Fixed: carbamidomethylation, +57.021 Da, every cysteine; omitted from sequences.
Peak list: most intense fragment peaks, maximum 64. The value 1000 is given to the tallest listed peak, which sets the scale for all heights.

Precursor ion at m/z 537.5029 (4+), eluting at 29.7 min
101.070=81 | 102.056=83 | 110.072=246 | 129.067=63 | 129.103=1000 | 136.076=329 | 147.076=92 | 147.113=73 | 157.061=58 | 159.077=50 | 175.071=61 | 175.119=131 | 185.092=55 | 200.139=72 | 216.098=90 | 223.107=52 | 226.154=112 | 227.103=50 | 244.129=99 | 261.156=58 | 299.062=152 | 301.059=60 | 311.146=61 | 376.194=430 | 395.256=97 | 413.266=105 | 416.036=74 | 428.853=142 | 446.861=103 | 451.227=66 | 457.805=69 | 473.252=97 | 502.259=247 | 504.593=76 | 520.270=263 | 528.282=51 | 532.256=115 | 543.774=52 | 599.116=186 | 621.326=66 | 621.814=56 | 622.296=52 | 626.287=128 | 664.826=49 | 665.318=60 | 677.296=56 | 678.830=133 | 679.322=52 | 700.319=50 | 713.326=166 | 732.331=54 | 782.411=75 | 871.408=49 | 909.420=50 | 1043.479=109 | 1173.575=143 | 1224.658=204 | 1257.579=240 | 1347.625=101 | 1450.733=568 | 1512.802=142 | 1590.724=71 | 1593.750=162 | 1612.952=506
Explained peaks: y1 at 175.119; y4 at 376.194; y6 at 626.287; y7 at 713.326; b2 at 200.139; b11^2+ at 543.774; b12 at 1173.575; b14 at 1347.625; b13-NH3^2+ at 622.296; b14-H2O^2+ at 665.318; b17-H2O at 1590.724; Imm-Q at 101.070; Imm-Y at 136.076
Putative IDs:
* AKPRNQGGYGGSSSSSSYGSGR (0.90)
Mods: none
Molecular formula: C86H135N31O34
Matched intensity: 21%
Cleavages seen: 8 of 21
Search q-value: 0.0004
From protein: Heterogeneous nuclear ribonucleoprotein A1 (Hnrnpa1, P49312)
Location: 297-318
Protein's organism: Mus musculus
Observed mass: 2145.982 Da

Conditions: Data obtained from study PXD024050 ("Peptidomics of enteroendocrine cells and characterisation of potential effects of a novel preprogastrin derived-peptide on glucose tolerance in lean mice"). In terms of species, the sample is from Mus musculus. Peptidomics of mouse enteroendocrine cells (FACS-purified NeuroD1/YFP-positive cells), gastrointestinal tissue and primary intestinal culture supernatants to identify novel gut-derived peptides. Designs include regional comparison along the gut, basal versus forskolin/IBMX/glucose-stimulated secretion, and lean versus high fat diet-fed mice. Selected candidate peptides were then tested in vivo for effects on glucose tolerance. Keep in mind that nobody digested this sample with a protease before measuring it. Acquired on Q Exactive.